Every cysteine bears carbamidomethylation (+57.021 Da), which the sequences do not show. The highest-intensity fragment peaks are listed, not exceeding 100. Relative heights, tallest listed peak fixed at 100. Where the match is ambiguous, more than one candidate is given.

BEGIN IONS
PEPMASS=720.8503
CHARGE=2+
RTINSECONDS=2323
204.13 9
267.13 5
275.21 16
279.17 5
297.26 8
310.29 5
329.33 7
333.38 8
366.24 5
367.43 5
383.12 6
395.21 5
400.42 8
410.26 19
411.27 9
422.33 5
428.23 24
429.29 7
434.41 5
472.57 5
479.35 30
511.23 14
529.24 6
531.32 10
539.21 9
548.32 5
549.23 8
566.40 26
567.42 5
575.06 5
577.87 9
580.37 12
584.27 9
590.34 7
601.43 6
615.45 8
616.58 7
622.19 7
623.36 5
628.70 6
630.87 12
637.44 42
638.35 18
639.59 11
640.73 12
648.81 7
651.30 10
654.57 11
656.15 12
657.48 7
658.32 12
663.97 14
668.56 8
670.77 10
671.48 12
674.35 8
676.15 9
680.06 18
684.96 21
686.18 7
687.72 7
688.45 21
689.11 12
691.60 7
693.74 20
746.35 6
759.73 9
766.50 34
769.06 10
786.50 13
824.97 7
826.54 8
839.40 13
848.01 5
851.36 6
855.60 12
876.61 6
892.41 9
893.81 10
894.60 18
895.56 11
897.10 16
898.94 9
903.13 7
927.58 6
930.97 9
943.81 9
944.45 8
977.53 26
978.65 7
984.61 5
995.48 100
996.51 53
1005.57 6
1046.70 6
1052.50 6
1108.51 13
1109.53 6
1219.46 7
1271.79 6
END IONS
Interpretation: GSSTITQEASGFAGK (prob. 99%)
Modified residues: none; Elemental formula: C60H97N17O24; Precursor error: -2.2 ppm; Order not fixed by the main ion series: G1-T4, A13-K15
Ion assignments:
ion	m/z
y3+	275.21
y4+	422.33
y5+	479.35
y6+	566.40
y7+	637.44
y8+	766.50
y9+	894.60
y10+	995.48
y11+	1108.51
y6-H2O+	548.32
y10-H2O+	977.53
b5-H2O+	428.23
b7-H2O+	657.48
b7-NH3+	658.32
b8-H2O+	786.50
b10-H2O+	944.45
y2+ or a3+	204.13
y6+ 13C	567.42
y7+ 13C	638.35
y9+ 13C	895.56
y10-H2O+ 13C	978.65
y10+ 13C	996.51
y11+ 13C	1109.53

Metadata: The biological material was derived from Sus scrofa domesticus. Conditions of this sample: strain: Pietrain; material: epididymal spermatozoa; health: mature fertile; fraction: gel band 17; extract: SDS extraction, SDS-PAGE in-gel tryptic digest. enzyme=trypsin. The measurements used LTQ Orbitrap Velos as the mass spectrometer and CID for fragmentation. Fragments were measured at unit resolution, so match them within 0.5 m/z.